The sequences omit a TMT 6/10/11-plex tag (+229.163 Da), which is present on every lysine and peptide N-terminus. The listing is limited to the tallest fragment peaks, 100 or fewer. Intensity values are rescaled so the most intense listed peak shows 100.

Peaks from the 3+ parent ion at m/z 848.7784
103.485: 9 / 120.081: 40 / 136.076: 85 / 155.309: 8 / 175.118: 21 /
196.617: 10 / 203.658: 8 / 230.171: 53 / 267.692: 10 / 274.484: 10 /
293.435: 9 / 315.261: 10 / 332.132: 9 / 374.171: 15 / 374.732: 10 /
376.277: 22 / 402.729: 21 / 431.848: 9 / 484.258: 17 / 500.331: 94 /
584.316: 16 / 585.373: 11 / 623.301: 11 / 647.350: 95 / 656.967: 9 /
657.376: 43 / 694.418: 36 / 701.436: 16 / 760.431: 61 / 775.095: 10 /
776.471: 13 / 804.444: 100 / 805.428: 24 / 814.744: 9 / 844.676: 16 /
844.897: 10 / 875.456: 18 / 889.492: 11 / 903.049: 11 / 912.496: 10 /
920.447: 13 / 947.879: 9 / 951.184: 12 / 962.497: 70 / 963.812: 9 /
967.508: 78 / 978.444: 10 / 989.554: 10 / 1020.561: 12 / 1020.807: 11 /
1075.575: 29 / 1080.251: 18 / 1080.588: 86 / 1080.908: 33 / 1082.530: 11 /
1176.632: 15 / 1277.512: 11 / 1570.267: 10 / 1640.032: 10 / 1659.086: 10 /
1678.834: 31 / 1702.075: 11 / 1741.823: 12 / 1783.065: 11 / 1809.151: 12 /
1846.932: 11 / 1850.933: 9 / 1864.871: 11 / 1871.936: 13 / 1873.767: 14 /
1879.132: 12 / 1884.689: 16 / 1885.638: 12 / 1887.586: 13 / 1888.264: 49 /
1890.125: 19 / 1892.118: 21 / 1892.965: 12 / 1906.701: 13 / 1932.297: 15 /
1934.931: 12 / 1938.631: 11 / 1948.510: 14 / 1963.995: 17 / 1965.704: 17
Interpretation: AIENFYISNSTISDIPEFVR, probability 90%
PTMs: only the fixed ones; Chemical formula: C113[13C]4H179N26[15N]O36; Calculated mass: 2543.3111 Da; Precursor mass error: +0.9 ppm; Matched intensity: 44%; Backbone bonds with an ion: 11 of 19; Residues the ladder does not order: A1-N4, S8-S10, P16-V19
Peak assignments: 804.444 -> b5+ | 647.350 -> y5+ | 1080.588 -> b7+ | 136.076 -> Imm-Y | 967.508 -> b6+ | 962.497 -> y8+ | 760.431 -> y6+ | 230.171 -> intact tag | 657.376 -> b4+ | 120.081 -> Imm-F | 1075.575 -> y9+ | 175.118 -> y1+ | 875.456 -> y7+ | 374.171 -> PEF internal | 1176.632 -> y10+

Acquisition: Proteins were cut into peptides with trypsin. Frag. method: HCD.